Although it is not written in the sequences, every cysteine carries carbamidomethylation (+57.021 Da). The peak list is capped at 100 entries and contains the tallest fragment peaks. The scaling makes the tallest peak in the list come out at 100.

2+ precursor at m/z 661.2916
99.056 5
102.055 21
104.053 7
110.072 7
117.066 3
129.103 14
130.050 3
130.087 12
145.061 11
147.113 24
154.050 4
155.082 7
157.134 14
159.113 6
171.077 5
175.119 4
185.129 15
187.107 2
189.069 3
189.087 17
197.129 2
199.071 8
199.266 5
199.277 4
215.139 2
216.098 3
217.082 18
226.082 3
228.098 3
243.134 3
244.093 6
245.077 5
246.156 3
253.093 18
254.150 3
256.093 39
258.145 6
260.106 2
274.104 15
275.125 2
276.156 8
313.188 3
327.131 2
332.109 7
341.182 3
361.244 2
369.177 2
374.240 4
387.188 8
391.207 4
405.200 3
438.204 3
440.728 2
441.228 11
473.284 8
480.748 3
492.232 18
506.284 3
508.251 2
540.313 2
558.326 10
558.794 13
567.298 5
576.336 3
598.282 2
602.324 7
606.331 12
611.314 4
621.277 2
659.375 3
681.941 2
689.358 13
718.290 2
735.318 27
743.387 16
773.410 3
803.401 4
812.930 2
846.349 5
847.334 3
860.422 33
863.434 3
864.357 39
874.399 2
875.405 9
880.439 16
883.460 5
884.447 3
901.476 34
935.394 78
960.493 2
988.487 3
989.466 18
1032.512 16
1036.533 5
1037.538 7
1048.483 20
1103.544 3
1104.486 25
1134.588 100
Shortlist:
1) GSELAENESEEK (secure)
Modified residues: none
Chemical formula: C52H84N14O26
Monoisotopic mass: 1320.5681 Da
Error: +0.4 ppm
Bonds covered: 10 of 11
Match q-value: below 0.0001
Neutral mass: 1320.569 Da
Order taken from the database: G1-S2
Ion assignments: y1 (147.113), y2 (276.156), y3 (405.200), y4 (492.232), y5 (621.277), y6 (735.318), y7 (864.357), y8 (935.394), y9 (1048.483), b2 (145.061), b3 (274.104), b4 (387.188), y1-H2O (129.103), y1-NH3 (130.087), y2-H2O (258.145), y6-NH3 (718.290), y7-H2O (846.349), y7-NH3 (847.334), b3-H2O (256.093), b4-H2O (369.177), a2 (117.066), imm(E) (102.055)
Probable co-eluting peptide: SEDEGNSENIAR, 2+, precursor 660.79. Ions: y1 (175.119), b2 (217.082), y2 (246.156), b3 (332.109), y4 (473.284), y5 (602.324), y6 (689.358), y7 (803.401), y8 (860.422), y9 (989.466), y10 (1104.486)

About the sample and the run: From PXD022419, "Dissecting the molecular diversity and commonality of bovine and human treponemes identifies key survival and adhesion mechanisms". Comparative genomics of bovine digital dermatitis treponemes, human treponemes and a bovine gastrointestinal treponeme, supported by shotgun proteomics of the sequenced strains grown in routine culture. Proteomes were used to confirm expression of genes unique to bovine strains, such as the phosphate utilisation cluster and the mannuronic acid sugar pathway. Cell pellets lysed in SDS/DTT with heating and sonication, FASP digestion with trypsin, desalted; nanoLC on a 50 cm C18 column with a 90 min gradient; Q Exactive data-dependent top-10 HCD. Sample conditions: organism: Treponema phagedenis; material: cell pellet. Digestion: trypsin. What were the spectra measured on? Q Exactive.